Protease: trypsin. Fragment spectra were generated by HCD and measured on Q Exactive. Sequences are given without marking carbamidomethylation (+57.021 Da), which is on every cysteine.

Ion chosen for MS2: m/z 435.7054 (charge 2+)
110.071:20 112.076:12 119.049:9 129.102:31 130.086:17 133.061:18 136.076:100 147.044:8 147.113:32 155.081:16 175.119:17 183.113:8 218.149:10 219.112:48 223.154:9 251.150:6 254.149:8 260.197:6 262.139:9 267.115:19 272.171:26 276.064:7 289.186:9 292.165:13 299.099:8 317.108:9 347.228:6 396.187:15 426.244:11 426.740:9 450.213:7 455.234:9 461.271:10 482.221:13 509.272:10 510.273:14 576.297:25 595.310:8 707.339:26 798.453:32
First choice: YMDNSLK - very high
Elemental formula: C37H59N9O13S | Calculated mass: 869.3953 Da | Bond coverage: 6 of 6 | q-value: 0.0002 | Precursor neutral mass: 869.396 Da | Stretches of unproven order: none
Ion assignments: y1 147.113, y2 260.197, y3 347.228, y4 461.271, y5 576.297, y6 707.339, y1-H2O 129.102, y1-NH3 130.086, a2 267.115, int. DNS-H2O 299.099, int. DNS 317.108, Y immonium 136.076